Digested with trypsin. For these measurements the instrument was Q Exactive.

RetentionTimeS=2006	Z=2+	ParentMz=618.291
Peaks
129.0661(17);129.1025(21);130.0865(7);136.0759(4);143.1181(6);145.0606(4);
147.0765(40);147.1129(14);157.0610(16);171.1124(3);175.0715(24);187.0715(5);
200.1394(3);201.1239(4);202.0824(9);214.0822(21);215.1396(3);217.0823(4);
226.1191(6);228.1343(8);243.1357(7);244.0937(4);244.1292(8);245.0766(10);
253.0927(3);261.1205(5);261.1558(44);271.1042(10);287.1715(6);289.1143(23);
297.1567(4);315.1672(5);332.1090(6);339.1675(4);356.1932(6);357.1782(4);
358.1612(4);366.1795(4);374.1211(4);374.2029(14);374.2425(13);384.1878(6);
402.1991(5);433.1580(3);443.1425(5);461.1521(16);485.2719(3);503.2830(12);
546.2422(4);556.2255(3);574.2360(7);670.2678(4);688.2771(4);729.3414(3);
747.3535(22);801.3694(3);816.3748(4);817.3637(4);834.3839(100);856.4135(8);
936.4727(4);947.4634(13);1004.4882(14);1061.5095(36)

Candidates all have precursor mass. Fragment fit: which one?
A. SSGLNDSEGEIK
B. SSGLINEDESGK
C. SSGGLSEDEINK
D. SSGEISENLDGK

(C)
Matched ions (b and y): 5 for A, 5 for B, 12 for C and 4 for D.

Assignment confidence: very strong
Assigned peaks:
- 129.10: y1-H2O
- 130.09: y1-NH3
- 143.12: internal-GL-CO
- 145.06: internal-SG
- 147.08: a2
- 147.11: y1
- 157.06: b2-H2O
- 171.11: internal-GL
- 175.07: b2
- 200.14: internal-IN-CO
- 201.12: internal-LS
- 202.08: internal-SGG
- 214.08: b3-H2O
- 215.14: internal-EI-CO
- 217.08: internal-SE
- 228.13: internal-IN
- 243.14: internal-EI
- 244.13: y2-NH3
- 245.08: internal-ED
- 261.12: a4
- 261.16: y2
- 271.10: b4-H2O
- 289.11: b4
- 315.17: internal-SGGL
- 332.11: internal-SED
- 339.17: internal-EIN-H2O
- 357.18: internal-EIN
- 358.16: internal-DEI
- 374.12: internal-EDE
- 374.20: a5
- 374.24: y3
- 384.19: b5-H2O
- 402.20: b5
- 461.15: internal-SEDE
- 485.27: y4-H2O
- 503.28: y4
- 729.34: y6-H2O
- 747.35: y6
- 816.37: y7-H2O
- 817.36: y7-NH3
- 834.38: y7
- 947.46: y8
- 1004.49: y9
- 1061.51: y10